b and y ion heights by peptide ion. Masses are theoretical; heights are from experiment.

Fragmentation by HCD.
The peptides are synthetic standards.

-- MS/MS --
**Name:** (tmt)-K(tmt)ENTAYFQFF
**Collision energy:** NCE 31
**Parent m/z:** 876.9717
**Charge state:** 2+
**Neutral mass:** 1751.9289
166.09:7 "y1"
313.15:8 "y2"
441.21:2 "y3"
501.80:35 "b5 2+"
583.33:72 "b6 2+"
587.43:5 "b1"
656.87:57 "b7 2+"
716.47:4 "b2"
720.90:100 "b8 2+"
794.43:17 "b9 2+"
830.51:4 "b3"
931.56:6 "b4"
1002.60:18 "b5"
1165.66:21 "b6"
1312.73:15 "b7"
1440.79:6 "b8"

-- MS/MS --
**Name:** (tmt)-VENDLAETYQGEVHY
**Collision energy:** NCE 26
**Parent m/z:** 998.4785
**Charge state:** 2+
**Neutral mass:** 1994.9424
319.14:100 "y2"
329.24:8 "b1"
418.21:22 "y3"
458.28:7 "b2"
547.25:3 "y4"
572.32:2 "b3"
604.27:14 "y5"
687.35:21 "b4"
732.33:4 "y6"
800.44:10 "b5"
871.47:12 "b6"
895.39:4 "y7"
907.94:51 "b14 2+"
996.44:6 "y8"
1000.51:18 "b7"
1101.56:10 "b8"
1125.48:2 "y9"
1196.52:2 "y10"
1264.63:5 "b9"
1309.61:3 "y11"
1392.68:4 "b10"
1449.71:1 "b11"
1578.75:4 "b12"
1677.82:5 "b13"

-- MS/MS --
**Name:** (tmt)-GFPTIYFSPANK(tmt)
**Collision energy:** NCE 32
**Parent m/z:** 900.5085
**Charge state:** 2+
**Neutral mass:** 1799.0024
287.19:24 "b1"
376.28:23 "y1"
434.26:100 "b2"
490.32:16 "y2"
531.31:4 "b3"
561.36:4 "y3"
632.36:25 "b4"
658.41:80 "y4"
683.88:4 "y10 2+"
745.44:85 "b5"
757.42:4 "y11 2+"
892.51:48 "y6"
908.51:30 "b6"
1055.58:74 "b7"
1142.61:29 "b8"
1168.66:11 "y8"
1269.70:7 "y9"
1310.70:5 "b10"
1366.76:62 "y10"
1424.74:6 "b11"
1513.83:5 "y11"

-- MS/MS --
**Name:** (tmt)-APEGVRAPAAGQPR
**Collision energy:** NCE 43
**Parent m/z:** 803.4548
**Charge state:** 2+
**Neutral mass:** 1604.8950
175.12:35 "y1"
272.17:39 "y2"
301.21:100 "b1"
398.26:5 "b2"
400.23:4 "y3"
457.25:6 "y4"
462.26:4 "y9 2+"
527.30:20 "b3"
528.29:9 "y5"
539.81:2 "b9 2+"
540.31:35 "y11 2+"
584.32:21 "b4"
599.33:4 "y6"
603.84:4 "b11 2+"
653.35:16 "y13 2+"
667.87:17 "b12 2+"
683.39:13 "b5"
696.38:39 "y7"
716.40:4 "b13 2+"
767.42:33 "y8"
839.49:11 "b6"
923.52:9 "y9"
1079.61:4 "y11"
1206.68:4 "b11"
1334.74:5 "b12"

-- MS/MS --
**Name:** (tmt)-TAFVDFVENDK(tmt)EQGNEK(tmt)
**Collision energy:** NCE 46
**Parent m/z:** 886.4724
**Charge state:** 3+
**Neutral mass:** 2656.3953
331.22:100 "b1"
376.28:43 "y1"
402.26:92 "b2"
505.32:12 "y2"
549.32:68 "b3"
619.36:8 "y3"
645.87:5 "y7 2+"
648.39:18 "b4"
676.38:17 "y4"
763.42:87 "b5"
804.44:8 "y5"
910.49:15 "b6"
933.48:7 "y6"
1009.56:5 "b7"

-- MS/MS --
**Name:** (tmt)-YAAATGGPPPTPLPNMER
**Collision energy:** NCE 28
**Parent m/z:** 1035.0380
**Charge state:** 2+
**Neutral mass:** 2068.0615
175.12:25 "y1"
393.23:50 "b1"
464.27:50 "b2"
535.31:50 "b3"
606.34:50 "b4"
646.30:50 "y5"
707.39:50 "b5"
764.41:25 "b6"
821.44:100 "b7"
856.43:25 "y7"
1213.64:25 "b11"
1248.64:75 "y11"
1362.68:50 "y13"
1463.73:25 "y14"

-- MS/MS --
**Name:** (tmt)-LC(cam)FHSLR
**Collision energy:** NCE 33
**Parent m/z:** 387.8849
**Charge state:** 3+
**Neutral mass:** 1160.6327
175.12:35 "y1"
256.65:26 "y4 2+"
288.20:12 "y2"
330.18:3 "y5 2+"
343.25:36 "b1"
375.24:100 "y3"
394.21:7 "b4 2+"
410.20:6 "y6 2+"
437.73:5 "b5 2+"
503.28:65 "b2"
512.29:34 "y4"
650.35:18 "b3"
659.36:6 "y5"
819.39:5 "y6"

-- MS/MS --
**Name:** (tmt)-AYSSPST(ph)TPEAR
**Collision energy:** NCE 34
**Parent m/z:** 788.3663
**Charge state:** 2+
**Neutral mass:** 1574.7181
175.12:41 "y1"
246.16:100 "y2"
301.21:56 "b1"
375.20:3 "y3"
464.27:34 "b2"
472.25:54 "y4"
551.30:33 "b3"
573.30:56 "y5"
638.33:60 "b4"
822.42:12 "b6"
938.40:4 "y8"

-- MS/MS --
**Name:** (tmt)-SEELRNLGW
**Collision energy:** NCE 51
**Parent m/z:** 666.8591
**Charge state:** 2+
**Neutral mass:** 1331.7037
205.10:12 "y1"
262.12:8 "y2"
317.20:20 "b1"
422.74:5 "b5 2+"
446.24:54 "b2"
575.29:100 "b3"
645.35:4 "y5"
688.37:21 "b4"
758.43:8 "y6"
887.47:4 "y7"

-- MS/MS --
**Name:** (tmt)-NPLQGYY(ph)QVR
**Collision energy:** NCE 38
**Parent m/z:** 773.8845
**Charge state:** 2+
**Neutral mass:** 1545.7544
175.12:43 "y1"
274.19:5 "y2"
344.21:100 "b1"
402.25:3 "y3"
441.27:9 "b2"
554.35:16 "b3"
602.28:2 "y9 2+"
645.28:4 "y4"
682.41:16 "b4"
739.43:12 "b5"
808.34:3 "y5"
865.36:19 "y6"
902.49:10 "b6"
1145.52:4 "b7"
1203.56:33 "y9"
1273.58:4 "b8"
1372.65:6 "b9"

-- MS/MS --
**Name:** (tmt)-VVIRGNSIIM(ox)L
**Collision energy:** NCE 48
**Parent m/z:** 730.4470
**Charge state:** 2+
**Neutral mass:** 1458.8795
132.10:9 "y1"
279.14:12 "y2"
329.24:82 "b1"
377.76:5 "b5 2+"
428.31:100 "b2"
434.78:14 "b6 2+"
478.30:50 "b7 2+"
534.84:16 "b8 2+"
541.39:57 "b3"
591.38:7 "b9 2+"
697.49:4 "b4"
754.51:4 "b5"
868.56:5 "b6"
955.59:12 "b7"
1068.67:8 "b8"

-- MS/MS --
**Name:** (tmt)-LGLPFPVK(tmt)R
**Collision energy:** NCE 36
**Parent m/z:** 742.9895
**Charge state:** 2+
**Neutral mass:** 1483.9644
175.12:33 "y1"
343.25:32 "b1"
364.75:3 "y4 2+"
400.28:59 "b2"
486.81:16 "y6 2+"
513.36:78 "b3"
532.38:4 "y2"
571.87:6 "y8 2+"
655.93:9 "b8 2+"
728.50:15 "y4"
757.48:12 "b5"
875.57:4 "y5"
953.60:4 "b7"
972.62:100 "y6"
1085.70:8 "y7"
1142.72:41 "y8"
1310.86:18 "b8"

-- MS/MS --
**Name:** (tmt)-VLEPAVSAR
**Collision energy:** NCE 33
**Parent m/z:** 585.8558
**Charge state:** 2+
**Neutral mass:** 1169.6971
175.12:61 "y1"
246.16:7 "y2"
300.68:1 "y6 2+"
329.24:78 "b1"
333.19:6 "y3"
432.26:3 "y4"
442.32:31 "b2"
503.29:2 "y5"
571.37:99 "b3"
600.35:100 "y6"
668.42:2 "b4"
729.39:16 "y7"
739.46:32 "b5"
838.52:17 "b6"
842.47:45 "y8"
925.56:10 "b7"
996.59:9 "b8"

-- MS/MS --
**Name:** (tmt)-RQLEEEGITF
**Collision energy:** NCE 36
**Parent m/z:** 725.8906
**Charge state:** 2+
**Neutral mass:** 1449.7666
166.09:21 "y1"
267.13:30 "y2"
386.27:5 "b1"
443.25:17 "b5 2+"
507.77:37 "b6 2+"
514.33:2 "b2"
536.29:100 "b7 2+"
592.83:19 "b8 2+"
627.41:2 "b3"
643.35:7 "b9 2+"
756.46:9 "b4"
885.50:11 "b5"
1014.54:17 "b6"
1071.56:74 "b7"
1184.65:10 "b8"